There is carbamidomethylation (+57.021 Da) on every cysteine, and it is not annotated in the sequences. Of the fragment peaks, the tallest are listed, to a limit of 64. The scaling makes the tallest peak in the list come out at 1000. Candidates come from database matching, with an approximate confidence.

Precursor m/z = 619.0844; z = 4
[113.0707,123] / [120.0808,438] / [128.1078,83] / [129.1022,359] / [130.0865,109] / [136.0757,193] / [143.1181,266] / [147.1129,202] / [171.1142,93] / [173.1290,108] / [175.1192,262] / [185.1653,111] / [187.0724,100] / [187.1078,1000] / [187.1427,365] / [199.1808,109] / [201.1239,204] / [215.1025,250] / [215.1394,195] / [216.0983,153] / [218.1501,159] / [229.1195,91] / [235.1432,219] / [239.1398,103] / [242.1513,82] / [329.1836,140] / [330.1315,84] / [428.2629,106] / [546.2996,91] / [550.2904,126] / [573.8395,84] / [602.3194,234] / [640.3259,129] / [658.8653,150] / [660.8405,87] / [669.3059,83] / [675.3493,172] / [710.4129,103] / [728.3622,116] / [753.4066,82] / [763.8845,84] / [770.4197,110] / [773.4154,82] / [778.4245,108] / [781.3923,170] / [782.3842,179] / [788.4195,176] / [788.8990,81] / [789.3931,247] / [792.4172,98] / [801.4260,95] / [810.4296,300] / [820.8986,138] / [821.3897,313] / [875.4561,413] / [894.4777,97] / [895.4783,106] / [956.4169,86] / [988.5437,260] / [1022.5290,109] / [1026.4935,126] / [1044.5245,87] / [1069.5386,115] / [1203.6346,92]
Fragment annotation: {"175.12": "y1", "546.30": "y4", "675.35": "y5", "788.42": "y6", "875.46": "y7", "988.54": "y8", "1203.63": "y10", "602.32": "y10(2+)", "658.87": "y11(2+)", "1044.52": "b10", "770.42": "y6-H2O", "550.29": "y9-NH3(2+)", "640.33": "b6-H2O", "753.41": "b7-H2O", "810.43": "b8-H2O", "329.18": "internal KAE"}
Best hit: ESLKAELGTDLLSQLSLEDQKR (0.90)
Modified residues: none
Formula: C105H181N29O39
Theoretical neutral mass: 2472.3071 Da
Error: +0.5 ppm
Source protein: Structural maintenance of chromosomes protein 3 (SMC3, Q9UQE7)
Species: Homo sapiens
Neutral mass: 2472.308 Da
Order taken from the database: E1-D10, S13-Q14, D19-K21

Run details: The sample comes from Homo sapiens. Sample conditions: material: integrin adhesion complexes from keratinocytes; time: 72 h culture; extract: DTBP-crosslinked integrin adhesion complex isolation, in-gel trypsin digestion. Peptides were generated by digestion with trypsin. The mass spectrometer used for acquisition was Q Exactive HF.